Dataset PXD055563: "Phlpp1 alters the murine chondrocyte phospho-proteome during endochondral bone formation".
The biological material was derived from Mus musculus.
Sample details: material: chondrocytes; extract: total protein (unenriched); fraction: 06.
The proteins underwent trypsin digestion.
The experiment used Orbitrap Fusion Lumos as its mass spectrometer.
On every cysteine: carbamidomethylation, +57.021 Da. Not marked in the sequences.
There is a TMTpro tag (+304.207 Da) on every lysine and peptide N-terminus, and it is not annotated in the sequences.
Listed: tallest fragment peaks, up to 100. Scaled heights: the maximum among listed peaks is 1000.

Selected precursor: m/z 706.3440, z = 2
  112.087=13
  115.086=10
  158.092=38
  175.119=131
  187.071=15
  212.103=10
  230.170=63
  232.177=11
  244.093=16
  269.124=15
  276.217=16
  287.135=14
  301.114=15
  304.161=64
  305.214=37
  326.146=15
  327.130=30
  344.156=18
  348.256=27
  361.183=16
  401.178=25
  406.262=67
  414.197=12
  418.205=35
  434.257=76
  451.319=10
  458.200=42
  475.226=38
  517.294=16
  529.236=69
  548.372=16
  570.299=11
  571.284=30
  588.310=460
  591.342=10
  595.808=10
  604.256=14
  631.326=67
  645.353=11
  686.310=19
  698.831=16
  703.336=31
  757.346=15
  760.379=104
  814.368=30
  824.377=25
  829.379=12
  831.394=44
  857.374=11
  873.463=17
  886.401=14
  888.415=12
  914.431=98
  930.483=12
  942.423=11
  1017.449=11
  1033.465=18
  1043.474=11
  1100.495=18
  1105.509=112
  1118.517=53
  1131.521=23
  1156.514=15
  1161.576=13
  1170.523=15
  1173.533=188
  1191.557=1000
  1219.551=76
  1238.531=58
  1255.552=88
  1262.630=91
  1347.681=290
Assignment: EM[Oxidation]QDLGGGER (confidence 0.99)
Elemental formula: C50[13C]7H95N15[15N]2O22S
Theoretical neutral mass: 1410.6734 Da
Explained intensity: 40%
Backbone bonds with an ion: 9 of 9
Stretches of unproven order: none
Peaks accounted for: y(1) = 175.119 | y(2) = 304.161 | y(3) = 361.183 | y(4) = 418.205 | y(5) = 475.226 | y(6) = 588.310 | y(7) = 703.336 | y(8) = 831.394 | b(1) = 434.257 | b(4) = 824.377 | y(1)-NH3 = 158.092 | y(2)-NH3 = 287.135 | y(3)-NH3 = 344.156 | y(4)-NH3 = 401.178 | y(5)-NH3 = 458.200 | y(6)-H2O = 570.299 | y(6)-NH3 = 571.284 | y(7)-NH3 = 686.310 | y(8)-NH3 = 814.368 | y(9)-CH4SO = 914.431 | b(2)-CH4SO = 517.294 | b(3)-CH4SO = 645.353 | b(4)-CH4SO = 760.379 | b(5)-CH4SO = 873.463 | b(6)-CH4SO = 930.483 | b(9)-H2O = 1219.551 | a(1) = 406.262 | GGE internal = 244.093 | GGGE internal = 301.114 | QDLG internal = 414.197 | R-NH3 immonium = 112.087 | cleaved tag = 305.214